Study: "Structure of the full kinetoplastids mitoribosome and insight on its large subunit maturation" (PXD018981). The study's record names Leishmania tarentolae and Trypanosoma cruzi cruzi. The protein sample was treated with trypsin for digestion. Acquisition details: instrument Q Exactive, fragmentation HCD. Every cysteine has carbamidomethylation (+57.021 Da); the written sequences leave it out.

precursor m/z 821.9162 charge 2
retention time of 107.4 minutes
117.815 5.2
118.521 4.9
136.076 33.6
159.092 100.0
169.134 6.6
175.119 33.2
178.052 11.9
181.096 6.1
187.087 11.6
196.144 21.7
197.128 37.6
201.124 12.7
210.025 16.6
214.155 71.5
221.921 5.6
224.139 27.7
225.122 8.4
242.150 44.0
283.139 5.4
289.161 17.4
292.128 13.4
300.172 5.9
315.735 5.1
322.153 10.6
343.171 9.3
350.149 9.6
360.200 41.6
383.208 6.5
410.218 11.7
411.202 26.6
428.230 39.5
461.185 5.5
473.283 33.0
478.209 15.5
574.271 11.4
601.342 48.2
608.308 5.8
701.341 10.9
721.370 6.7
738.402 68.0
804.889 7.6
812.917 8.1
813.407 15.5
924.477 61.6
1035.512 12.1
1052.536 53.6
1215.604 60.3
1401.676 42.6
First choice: QLWYQWHQIANR
Match confidence: confident
PTMs: none
Calculated mass: 1641.8164 Da
Precursor error: +0.9 ppm
Bond coverage: 10 of 11
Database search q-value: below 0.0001
Protein match: Uncharacterized protein (LtaPh_3313100, A0A640KRX4)
Organism: Leishmania tarentolae
Observed mass: 1641.818 Da
Matched peaks:
159.092	imm(W)
214.155	a2
738.402	y6
924.477	y7
1215.604	y9
1052.536	y8
601.342	y5
242.150	b2
1401.676	y10
360.200	y3
428.230	b3
136.076	imm(Y)
175.119	y1
473.283	y4
224.139	b2-H2O
411.202	b3-NH3
289.161	y2
478.209	internal WYQ
813.407	precursor-NH3^2
292.128	internal YQ
1035.512	y8-NH3
410.218	b3-H2O
574.271	b4-NH3
701.341	y10^2
322.153	internal WY-CO
350.149	internal WY
343.171	y3-NH3
225.122	b2-NH3
812.917	precursor-H2O^2
721.370	y6-NH3
300.172	internal LW
608.308	y9^2